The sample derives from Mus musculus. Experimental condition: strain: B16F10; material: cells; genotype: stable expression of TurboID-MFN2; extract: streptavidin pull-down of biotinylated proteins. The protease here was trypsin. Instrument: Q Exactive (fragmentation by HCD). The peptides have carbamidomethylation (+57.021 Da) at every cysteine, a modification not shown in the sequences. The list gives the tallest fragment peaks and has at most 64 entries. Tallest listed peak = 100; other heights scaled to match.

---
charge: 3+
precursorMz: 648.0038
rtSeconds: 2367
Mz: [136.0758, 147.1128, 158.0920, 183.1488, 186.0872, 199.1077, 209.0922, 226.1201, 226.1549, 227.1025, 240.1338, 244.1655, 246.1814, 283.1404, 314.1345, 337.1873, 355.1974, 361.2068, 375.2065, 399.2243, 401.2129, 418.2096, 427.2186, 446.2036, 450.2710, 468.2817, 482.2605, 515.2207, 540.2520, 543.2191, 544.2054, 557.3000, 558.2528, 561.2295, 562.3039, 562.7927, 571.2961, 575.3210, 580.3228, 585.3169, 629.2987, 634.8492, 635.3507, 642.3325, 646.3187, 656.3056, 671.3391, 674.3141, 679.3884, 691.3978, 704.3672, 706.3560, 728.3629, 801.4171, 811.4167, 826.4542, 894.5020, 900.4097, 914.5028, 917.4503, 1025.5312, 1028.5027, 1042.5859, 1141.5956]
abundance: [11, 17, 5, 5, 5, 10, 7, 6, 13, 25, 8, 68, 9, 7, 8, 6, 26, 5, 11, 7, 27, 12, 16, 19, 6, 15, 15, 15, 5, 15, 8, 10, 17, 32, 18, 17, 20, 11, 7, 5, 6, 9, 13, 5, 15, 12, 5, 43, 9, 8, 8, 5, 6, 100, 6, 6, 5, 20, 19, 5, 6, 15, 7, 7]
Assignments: imm Y at 136.0758, y1+ at 147.1128, internal PE-CO at 199.1077, b2-NH3+ at 209.0922, b2+ at 226.1201, y2-H2O+ at 226.1549, internal PE at 227.1025, y2+ at 244.1655, b3+ at 283.1404, internal PES at 314.1345, internal PEK-H2O at 337.1873, internal PEK at 355.1974, y3+ at 375.2065, y7++ at 401.2129, a4+ at 418.2096, internal LPES at 427.2186, b4+ at 446.2036, internal LPEK at 468.2817, b5-H2O+ at 543.2191, b5-NH3+ at 544.2054, b5+ at 561.2295, b10++ at 571.2961, y5+ at 575.3210, y11++ at 634.8492, y11++ isotope at 635.3507, precursor-NH3+++ at 642.3325, a6+ at 646.3187, b6-H2O+ at 656.3056, b6+ at 674.3141, y12++ at 691.3978, y6+ at 704.3672, y7+ at 801.4171, b8+ at 900.4097, y8+ at 914.5028, b9+ at 1028.5027, b10+ at 1141.5956
Match: KN[Ammonia-loss]GYDLPEKLPESLMPK [75%]